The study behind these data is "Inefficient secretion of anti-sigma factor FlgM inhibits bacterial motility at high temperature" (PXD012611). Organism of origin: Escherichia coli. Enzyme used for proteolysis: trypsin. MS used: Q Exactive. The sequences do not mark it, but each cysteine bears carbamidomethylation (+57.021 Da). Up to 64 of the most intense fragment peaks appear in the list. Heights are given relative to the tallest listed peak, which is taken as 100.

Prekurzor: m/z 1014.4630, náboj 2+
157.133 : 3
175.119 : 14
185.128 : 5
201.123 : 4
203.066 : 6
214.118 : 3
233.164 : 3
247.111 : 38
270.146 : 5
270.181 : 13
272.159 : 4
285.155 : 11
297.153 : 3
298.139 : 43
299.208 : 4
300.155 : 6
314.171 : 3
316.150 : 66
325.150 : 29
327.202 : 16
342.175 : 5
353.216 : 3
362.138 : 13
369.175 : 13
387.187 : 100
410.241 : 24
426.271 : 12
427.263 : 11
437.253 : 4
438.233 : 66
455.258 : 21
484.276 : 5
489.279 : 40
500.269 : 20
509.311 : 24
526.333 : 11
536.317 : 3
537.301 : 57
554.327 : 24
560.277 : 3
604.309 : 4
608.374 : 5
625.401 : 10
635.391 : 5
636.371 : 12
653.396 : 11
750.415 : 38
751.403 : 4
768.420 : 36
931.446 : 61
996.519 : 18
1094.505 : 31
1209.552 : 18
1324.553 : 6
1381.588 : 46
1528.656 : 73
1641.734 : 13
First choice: DSLAIFGN[Deamidated]DYPTEDGTGVR
ID confidence: firm
Other possibilities: none
Modified residues: deamidation on N8
Precursor mass error: -0.3 ppm
Explained intensity: 50%
Cleavages seen: 12 of 18
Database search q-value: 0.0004
Protein: UDP-glucose 4-epimerase (galE, P09147)
Protein's organism: Escherichia coli
Precursor neutral mass: 2026.911 Da
Residues whose order the peaks leave open: D1-S2, P11-E13, G15-V18
Labelled peaks:
ion	m/z
int LA-CO	157.133
y1+	175.119
int LA	185.128
int SL	201.123
b2+	203.066
int SLA	272.159
b3-H2O+	298.139
b3+	316.150
b4-H2O+	369.175
b4+	387.187
y5+	489.279
b5+	500.269
y6+	604.309
y9+	931.446
y10+	1094.505
y11+	1209.552
y12+	1324.553
y13+	1381.588
y14+	1528.656
y15+	1641.734